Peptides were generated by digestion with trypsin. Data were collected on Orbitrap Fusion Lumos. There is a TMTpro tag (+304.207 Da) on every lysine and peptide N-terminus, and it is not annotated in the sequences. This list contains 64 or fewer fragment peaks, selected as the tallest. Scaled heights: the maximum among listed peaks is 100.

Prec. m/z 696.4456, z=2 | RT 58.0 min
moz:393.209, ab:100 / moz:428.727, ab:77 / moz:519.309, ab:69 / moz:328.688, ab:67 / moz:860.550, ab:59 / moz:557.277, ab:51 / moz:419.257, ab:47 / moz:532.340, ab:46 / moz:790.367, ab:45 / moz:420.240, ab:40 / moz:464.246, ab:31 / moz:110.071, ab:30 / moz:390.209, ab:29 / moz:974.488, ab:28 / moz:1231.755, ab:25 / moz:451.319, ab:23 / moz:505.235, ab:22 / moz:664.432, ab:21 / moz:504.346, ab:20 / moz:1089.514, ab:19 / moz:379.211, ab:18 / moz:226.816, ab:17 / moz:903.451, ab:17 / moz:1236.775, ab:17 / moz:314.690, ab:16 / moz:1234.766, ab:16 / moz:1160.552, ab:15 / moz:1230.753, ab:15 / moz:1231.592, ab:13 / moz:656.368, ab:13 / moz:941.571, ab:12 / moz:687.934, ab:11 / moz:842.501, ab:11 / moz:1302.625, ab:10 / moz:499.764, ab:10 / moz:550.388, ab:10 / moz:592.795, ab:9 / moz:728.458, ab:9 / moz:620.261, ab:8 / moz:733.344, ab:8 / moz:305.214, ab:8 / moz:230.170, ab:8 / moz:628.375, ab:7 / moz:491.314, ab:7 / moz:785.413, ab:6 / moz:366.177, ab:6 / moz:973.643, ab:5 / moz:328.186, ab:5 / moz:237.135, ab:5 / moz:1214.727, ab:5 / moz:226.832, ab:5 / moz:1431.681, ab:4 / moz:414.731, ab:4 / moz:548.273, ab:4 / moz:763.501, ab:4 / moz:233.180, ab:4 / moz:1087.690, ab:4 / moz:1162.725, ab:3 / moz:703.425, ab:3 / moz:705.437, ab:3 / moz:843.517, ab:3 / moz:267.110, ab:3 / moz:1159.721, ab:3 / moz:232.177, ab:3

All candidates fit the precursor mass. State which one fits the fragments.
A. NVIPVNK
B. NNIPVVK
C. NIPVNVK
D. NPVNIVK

Answer: C
b and y ions that find a matching peak: 6 for A, 6 for B, 11 for C and 6 for D.

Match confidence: 0.99
Labelled peaks: whole tag at 305.214; b(1) at 419.257; y(1) at 451.319; a(2) at 504.346; b(2) at 532.340; y(2) at 550.388; y(3) at 664.432; prec-NH3++ at 687.934; b(4) at 728.458; y(4) at 763.501; b(5) at 842.501; y(5)-NH3 at 843.517; y(5) at 860.550; b(6) at 941.571; y(6) at 973.643
Probably co-isolated: DVHEAAADALGLDDSQR (3+), giving y(3) at 390.209; y(4) at 505.235; b(2) at 519.309; y(5) at 620.261; b(3) at 656.368; y(6) at 733.344; b(4) at 785.413; y(7) at 790.367; y(8) at 903.451; y(9) at 974.488; y(10) at 1089.514; y(11) at 1160.552; y(12) at 1231.592; y(13) at 1302.625